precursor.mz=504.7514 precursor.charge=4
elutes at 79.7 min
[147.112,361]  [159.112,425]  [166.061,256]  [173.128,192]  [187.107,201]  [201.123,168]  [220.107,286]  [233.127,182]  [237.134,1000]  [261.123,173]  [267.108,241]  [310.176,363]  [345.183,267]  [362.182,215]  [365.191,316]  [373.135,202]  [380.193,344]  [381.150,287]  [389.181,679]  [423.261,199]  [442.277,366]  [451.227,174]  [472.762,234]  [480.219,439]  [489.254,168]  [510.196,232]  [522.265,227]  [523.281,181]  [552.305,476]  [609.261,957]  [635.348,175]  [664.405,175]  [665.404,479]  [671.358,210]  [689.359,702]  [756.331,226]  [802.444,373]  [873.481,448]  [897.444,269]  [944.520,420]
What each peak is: y1 +K 147.112, y2 +Y 310.176, y3 +L 423.261, y4 +E 552.305, y5 +H 689.359, y5²⁺ 345.183, y6 +L 802.444, y7 +A 873.481, y8 +A 944.520, y8²⁺ 472.762, y9²⁺ +T 523.281, b2 +VH 237.134, b3 +Q 365.191, b4 +D 480.219, b5 +E 609.261, b6 +F 756.331, HE internal 267.108, LHE-H2O internal 362.182, QDE internal 373.135, LHE internal 380.193, HQD internal 381.150, ALHE internal 451.227, HQDE internal 510.196
Candidate sequences:
  VHQDEFNTTAALHELYK: 0.99
PTMs: none | Chemical formula: C90H134N24O29 | Theoretical neutral mass: 2014.9749 Da | Cleavages seen: 14 of 16 | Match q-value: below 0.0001 | From protein: PLXNA (MEDL_1020, A0A8S3PQ76) | Residues: 1435-1451 | Stretches of unproven order: V1-H2, N7-T8

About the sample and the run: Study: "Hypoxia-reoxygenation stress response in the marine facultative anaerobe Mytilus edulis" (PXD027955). Taxonomy: Mytilus edulis. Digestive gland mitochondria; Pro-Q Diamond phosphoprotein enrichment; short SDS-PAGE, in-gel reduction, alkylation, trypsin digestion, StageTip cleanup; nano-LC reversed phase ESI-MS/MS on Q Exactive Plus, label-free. Sample conditions: material: digestive gland mitochondria; extract: phosphoprotein enrichment; treatment: hypoxia-reoxygenation (10 min anoxia, 15 min reoxygenation). Protease used: trypsin.